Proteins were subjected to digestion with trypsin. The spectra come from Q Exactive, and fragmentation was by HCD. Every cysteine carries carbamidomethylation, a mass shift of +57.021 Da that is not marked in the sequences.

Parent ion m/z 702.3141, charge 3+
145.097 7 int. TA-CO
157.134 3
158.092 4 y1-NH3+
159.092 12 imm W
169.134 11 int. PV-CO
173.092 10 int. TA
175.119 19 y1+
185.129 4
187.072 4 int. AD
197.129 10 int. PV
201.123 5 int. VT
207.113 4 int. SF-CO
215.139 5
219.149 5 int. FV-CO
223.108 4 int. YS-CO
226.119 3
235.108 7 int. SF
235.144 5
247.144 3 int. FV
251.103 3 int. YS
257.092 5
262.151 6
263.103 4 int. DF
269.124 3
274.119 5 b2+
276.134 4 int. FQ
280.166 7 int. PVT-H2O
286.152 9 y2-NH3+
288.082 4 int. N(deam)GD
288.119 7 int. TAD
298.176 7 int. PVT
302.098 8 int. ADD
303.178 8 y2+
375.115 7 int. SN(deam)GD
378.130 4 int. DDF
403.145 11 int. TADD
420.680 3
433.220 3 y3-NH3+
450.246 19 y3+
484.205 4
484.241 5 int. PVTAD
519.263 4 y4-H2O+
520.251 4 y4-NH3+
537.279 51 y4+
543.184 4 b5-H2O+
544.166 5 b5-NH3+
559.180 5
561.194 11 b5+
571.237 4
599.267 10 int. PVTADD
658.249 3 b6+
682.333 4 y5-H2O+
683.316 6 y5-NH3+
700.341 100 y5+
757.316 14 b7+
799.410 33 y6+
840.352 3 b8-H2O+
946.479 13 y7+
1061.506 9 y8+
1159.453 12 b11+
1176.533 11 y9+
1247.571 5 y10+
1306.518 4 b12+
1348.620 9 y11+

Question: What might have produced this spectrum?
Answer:
1. WSN(deam)GDPVTADDFVYSFQR (0.95)